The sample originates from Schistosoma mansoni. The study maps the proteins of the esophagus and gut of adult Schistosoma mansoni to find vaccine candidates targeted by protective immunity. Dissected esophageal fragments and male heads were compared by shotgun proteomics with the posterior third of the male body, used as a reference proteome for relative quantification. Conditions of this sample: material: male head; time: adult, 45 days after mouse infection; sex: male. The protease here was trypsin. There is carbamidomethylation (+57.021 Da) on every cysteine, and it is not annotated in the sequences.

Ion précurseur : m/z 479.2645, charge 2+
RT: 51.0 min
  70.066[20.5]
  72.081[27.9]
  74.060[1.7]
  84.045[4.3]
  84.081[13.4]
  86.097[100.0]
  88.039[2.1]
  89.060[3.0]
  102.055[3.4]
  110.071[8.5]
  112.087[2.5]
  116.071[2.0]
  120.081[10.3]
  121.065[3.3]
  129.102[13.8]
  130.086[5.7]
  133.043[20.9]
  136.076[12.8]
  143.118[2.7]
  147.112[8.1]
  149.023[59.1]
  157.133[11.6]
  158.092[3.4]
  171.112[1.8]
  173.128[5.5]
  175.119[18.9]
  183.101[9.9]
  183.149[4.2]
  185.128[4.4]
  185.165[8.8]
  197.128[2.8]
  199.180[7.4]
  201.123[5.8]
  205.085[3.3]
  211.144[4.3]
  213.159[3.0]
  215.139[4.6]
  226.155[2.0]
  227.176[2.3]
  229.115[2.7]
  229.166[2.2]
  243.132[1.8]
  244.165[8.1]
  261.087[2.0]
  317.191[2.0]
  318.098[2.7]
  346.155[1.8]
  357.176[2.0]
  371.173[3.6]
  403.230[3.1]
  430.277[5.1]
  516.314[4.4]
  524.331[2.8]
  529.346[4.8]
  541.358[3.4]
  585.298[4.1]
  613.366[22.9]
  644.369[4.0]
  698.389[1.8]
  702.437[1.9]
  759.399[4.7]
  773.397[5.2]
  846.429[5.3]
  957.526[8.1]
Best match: ALCPLVER (99%)
Chemical formula: C41H72N12O12S | Precursor mass error: +3.2 ppm | Share of listed intensity explained: 51% | Backbone bonds with an ion: 5 of 7 | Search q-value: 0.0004 | Protein's organism: Schistosoma mansoni | Order taken from the database: A1-L2, V6-E7
Marked peaks: {"70.066": "P immonium", "72.081": "V immonium", "84.045": "E-H2O immonium", "86.097": "L/I immonium", "102.055": "E immonium", "112.087": "R-NH3 immonium", "133.043": "C(cam) immonium", "157.133": "a2", "158.092": "y1-NH3", "175.119": "y1", "183.149": "internal-PL-CO", "185.128": "b2", "185.165": "internal-LV-CO", "211.144": "internal-PL", "213.159": "internal-LV", "371.173": "internal-LCP", "403.230": "y3", "516.314": "y4", "613.366": "y5", "773.397": "y6"}
Likely interfering peptide: LSDDVLAAR/2 at m/z 480.26, with b2 201.123, y3 317.191, y4 430.277, y5 529.346, y6 644.369, y7 759.399, y8 846.429